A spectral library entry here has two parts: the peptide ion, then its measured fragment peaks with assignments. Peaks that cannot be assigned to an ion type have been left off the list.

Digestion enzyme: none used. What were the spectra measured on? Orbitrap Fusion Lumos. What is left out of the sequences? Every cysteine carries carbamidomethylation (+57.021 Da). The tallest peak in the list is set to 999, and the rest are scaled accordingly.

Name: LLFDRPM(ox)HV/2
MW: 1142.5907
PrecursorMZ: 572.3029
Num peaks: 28
110.071 76 H immonium
120.081 73 F immonium
199.180 411 a2
227.175 163 b2
255.144 77 y2
328.170 14 y5 2+
419.203 28 int FDR
435.233 18 y4-CH4SO
489.268 29 b4
499.233 21 y4
506.755 10 y8-H2O 2+
591.335 29 y5-CH4SO
638.308 12 y5-NH3
645.371 40 b5
655.334 62 y5
706.361 72 y6-CH4SO
770.358 172 y6
825.461 84 b7-CH4SO
853.430 476 y7-CH4SO
889.457 206 b7
900.401 18 y7-NH3
917.428 999 y7
962.517 92 b8-CH4SO
966.512 304 y8-CH4SO
998.521 147 a8
1026.518 200 b8
1030.510 476 y8
1143.597 967 precursor
Confidence in the match: very strong, 99%

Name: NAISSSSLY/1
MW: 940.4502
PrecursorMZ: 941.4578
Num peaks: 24
136.075 59 Y immonium
158.092 300 a2
182.080 32 y1
186.087 648 b2
244.092 161 int SSS-H2O
254.149 110 int AIS-H2O
262.102 36 int SSS
270.144 185 int ISS-H2O
271.175 66 a3
272.159 37 int AIS
288.154 36 int ISS
295.164 74 y2
299.170 999 b3
349.134 30 int SSSS
368.191 197 b4-H2O
369.175 101 b4-NH3
375.185 27 int ISSS
386.202 185 b4
455.223 144 b5-H2O
456.206 39 b5-NH3
473.234 64 b5
542.255 69 b6-H2O
629.287 70 b7-H2O
647.298 33 b7
Confidence in the match: very strong, 99%

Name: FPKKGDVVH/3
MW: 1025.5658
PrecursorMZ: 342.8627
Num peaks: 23
110.071 131 H immonium
120.081 999 F immonium
156.076 400 y1
226.154 73 int PK
237.134 11 y2-H2O
255.144 75 y2
257.196 23 int KK
272.123 41 int GDV
301.150 25 int KGD
354.212 28 y3
354.248 13 int PKK
371.191 18 int GDVV
400.218 57 int KGDV
429.244 12 int KKGD
469.239 15 y4
526.260 97 y5
526.299 17 int PKKGD
625.366 57 int PKKGDV
636.345 19 y6-H2O
654.355 238 y6
765.422 28 y7-NH3
782.450 163 y7
879.502 198 y8
Confidence in the match: very strong, 99%

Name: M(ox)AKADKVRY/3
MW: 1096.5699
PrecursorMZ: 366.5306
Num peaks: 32
136.076 168 Y immonium
155.081 24 b2-CH4SO
159.076 14 int AD-CO
182.081 31 y1
187.071 17 int AD
191.084 49 a2
200.139 45 int AK
219.079 15 b2
219.129 29 y3 2+
244.128 23 int DK
256.176 43 int VR
283.176 133 y4 2+
315.164 41 int KAD
321.155 84 y2-NH3
338.181 384 y2
437.249 999 y3
469.239 127 b5-CH4SO
499.299 15 int DKVR
533.238 26 b5
548.318 256 y4-NH3
565.344 472 y4
597.335 115 b6-CH4SO
662.361 17 y5-H2O
663.345 56 y5-NH3
680.371 563 y5
733.396 86 y6-H2O
734.381 69 y6-NH3
751.408 803 y6
862.476 99 y7-NH3
879.502 209 y7
933.516 36 y8-NH3
950.538 175 y8
Confidence in the match: very strong, 99%

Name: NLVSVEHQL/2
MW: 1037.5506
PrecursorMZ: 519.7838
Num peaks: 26
110.071 142 H immonium
132.101 57 y1
200.139 999 a2
211.107 25 b2-NH3
228.133 441 b2
242.149 42 y2-H2O
243.133 45 y2-NH3
260.160 33 y2
266.125 70 int HQ
267.108 65 int EH
310.175 31 b3-NH3
327.201 194 b3
366.175 27 int VEH
395.168 38 int EHQ
397.218 247 y3
453.207 125 int SVEH
494.236 25 int VEHQ
508.250 34 y4-H2O
526.263 149 y4
625.327 113 y5
694.351 49 y6-H2O
695.331 41 y6-NH3
712.361 839 y6
793.418 38 y7-H2O
794.407 57 y7-NH3
811.429 856 y7
Confidence in the match: very strong, 99%